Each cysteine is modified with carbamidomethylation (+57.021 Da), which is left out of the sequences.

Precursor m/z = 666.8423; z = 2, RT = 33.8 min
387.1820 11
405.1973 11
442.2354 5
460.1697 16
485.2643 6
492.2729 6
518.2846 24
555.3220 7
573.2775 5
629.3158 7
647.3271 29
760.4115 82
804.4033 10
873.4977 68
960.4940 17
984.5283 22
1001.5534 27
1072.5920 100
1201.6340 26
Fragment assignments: 405.20 (y3 +EEK) | 518.28 (y4 +L) | 647.33 (y5 +E) | 760.41 (y6 +L) | 873.50 (y7 +I) | 1001.55 (y8 +Q) | 1072.59 (y9 +A) | 1201.63 (y10 +E) | 573.28 (b5) | 629.32 (y5-H2O) | 984.53 (y8-NH3) | 492.27 (y8-H2O²⁺) | 485.26 (LELE internal)
Best candidate: MEAQILELEEK
Conf.: 99%
Elemental formula: C57H97N13O21S | Precursor error: +4.3 ppm | Intensity explained: 86% | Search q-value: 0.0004 | Residues the ladder does not order: E9-K11

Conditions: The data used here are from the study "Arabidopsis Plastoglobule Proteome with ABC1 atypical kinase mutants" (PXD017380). Derived from Arabidopsis thaliana. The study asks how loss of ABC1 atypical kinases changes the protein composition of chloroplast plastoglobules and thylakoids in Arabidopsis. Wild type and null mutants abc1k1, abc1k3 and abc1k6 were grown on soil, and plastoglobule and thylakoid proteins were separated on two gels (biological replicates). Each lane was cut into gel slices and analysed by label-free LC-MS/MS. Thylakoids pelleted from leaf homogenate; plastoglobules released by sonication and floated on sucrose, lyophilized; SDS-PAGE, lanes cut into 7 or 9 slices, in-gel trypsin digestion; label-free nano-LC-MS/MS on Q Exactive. Peptides were generated by digestion with trypsin. MS/MS acquired on Q Exactive.